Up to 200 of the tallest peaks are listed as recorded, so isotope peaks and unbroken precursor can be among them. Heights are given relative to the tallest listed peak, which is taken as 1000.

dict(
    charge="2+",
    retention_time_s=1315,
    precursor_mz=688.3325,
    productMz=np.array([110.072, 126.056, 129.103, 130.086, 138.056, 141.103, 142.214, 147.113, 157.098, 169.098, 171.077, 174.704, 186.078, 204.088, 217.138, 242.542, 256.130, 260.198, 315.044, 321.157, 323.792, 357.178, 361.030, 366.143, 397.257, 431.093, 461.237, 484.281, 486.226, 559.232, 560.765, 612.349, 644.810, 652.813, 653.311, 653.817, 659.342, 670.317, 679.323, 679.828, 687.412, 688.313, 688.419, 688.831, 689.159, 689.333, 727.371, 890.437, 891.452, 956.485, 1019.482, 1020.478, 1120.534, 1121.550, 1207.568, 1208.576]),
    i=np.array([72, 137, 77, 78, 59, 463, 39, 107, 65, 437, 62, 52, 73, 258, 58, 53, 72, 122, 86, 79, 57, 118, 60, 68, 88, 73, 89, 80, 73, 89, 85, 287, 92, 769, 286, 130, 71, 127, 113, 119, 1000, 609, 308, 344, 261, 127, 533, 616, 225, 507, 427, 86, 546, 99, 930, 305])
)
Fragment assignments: y1 +K 147.113; y2 +I 260.198; y3 +H 397.257; y5 +QS 612.349; y6 +N(deam) 727.371; y7 +Y 890.437; y8 +E 1019.482; y9 +T 1120.534; y9^2 560.765; y10 +S 1207.568; y11^2 +P 652.813; b2 +AP 169.098; b3 +S 256.130; b4 +T 357.178; b5 +E 486.226; y1-H2O 129.103; y1-NH3 130.086; a2 141.103; precursor-H2O^2 679.323; imm. H 110.072; y11^2 isotope 653.311; y11^2 2nd isotope 653.817; precursor-H2O^2 isotope 679.828; y8 isotope 1020.478; y10 isotope 1208.576
Likeliest peptide: APSTEYN(deam)QSHIK
Estimated probability: 0.98
Error: +6.5 ppm; Intensity explained: 57%; Bond coverage: 10 of 11; Species: Homo sapiens

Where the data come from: The biological material was derived from Homo sapiens. enzyme=trypsin. The fragments were produced by HCD.